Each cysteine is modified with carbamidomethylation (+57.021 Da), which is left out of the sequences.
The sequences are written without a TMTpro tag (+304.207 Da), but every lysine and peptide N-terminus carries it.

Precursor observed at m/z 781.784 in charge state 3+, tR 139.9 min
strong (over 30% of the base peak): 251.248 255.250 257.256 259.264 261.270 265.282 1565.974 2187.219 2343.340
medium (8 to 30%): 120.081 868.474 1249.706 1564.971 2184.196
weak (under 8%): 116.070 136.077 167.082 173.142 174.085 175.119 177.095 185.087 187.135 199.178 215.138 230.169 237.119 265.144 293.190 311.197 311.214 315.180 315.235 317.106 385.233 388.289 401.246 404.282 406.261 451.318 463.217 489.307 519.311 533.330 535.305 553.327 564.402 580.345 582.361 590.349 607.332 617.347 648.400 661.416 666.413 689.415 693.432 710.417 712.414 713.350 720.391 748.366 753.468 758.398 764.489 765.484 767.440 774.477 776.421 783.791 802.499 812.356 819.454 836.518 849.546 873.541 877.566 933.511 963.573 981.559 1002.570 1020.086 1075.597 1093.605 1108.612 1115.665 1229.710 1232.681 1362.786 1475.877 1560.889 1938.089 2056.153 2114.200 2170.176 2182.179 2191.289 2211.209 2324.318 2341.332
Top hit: TFISDLLPSTDKELR
Confidence in the match: highly likely, 90%
Lower-ranked matches: none in contention
Modified residues: only the fixed ones
Elemental formula: C93[13C]14H177N21[15N]4O32
Bond coverage: 9 of 14
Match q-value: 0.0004
Neutral mass: 2342.330 Da
Order not fixed by the main ion series: S4-D5, P8-D11, K12-E13
Peak annotations: 120.081 imm. F, 175.119 y1, 406.261 b1, 553.327 b2, 648.400 b3-H2O, 666.413 b3, 849.546 y4, 868.474 b5, 981.559 b6, 1232.681 y8-NH3, 1249.706 y8, 1362.786 y9, 1475.877 y10, 1938.089 y14, 2056.153 b13, 2343.340 p

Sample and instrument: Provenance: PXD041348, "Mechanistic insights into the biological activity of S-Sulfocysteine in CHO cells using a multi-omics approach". Source organism: Cricetulus griseus. Recorded for this sample: run type: fraction series; strain: CHO-K1 GS; material: cells; extract: tryptic peptides, high pH reversed-phase fraction; fraction: fraction 3. The digestion used trypsin. The data come from timsTOF Pro.